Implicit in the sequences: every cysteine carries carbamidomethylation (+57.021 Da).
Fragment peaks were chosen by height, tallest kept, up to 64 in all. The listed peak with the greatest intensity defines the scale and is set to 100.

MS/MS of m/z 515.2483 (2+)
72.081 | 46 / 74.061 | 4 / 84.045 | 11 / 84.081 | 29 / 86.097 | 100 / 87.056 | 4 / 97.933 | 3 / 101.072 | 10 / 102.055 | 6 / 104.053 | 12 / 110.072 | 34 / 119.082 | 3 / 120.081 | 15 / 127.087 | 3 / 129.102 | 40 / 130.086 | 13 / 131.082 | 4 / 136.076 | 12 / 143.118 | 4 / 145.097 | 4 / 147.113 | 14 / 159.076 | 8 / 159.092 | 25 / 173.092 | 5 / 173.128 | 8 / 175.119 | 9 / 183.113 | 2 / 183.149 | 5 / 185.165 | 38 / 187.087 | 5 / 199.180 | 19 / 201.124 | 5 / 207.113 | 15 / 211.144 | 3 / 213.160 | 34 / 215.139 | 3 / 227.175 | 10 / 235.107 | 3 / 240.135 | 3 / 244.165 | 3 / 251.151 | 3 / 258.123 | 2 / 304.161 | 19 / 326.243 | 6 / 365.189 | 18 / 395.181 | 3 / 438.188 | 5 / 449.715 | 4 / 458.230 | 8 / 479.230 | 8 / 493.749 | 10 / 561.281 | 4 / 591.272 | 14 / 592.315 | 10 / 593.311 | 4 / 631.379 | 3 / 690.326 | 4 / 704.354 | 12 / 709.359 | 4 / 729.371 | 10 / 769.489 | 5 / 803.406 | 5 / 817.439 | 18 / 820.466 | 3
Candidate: [+43.0058]-AWHLGSGMK (65%)
Measured neutral mass: 1028.482 Da
Matched peaks: immonium L/I = 86.097, y1-H2O = 129.102, immonium H = 110.072, immonium K-NH3 = 84.081, immonium W = 159.092, y7++ = 365.189, y1 = 147.113, y1-NH3 = 130.086, immonium M = 104.053, y7 = 729.371, y6 = 592.315, y8++ = 458.230, y5 = 479.230, b3 = 438.188, a1 = 87.056, y8-NH3++ = 449.715

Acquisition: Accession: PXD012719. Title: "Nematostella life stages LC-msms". Taxon: Nematostella vectensis. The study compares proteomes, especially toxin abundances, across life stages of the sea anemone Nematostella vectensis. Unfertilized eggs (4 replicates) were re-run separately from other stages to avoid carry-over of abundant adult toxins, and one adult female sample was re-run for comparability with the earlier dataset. Digest: trypsin. Fragment spectra were generated by HCD and measured on Q Exactive.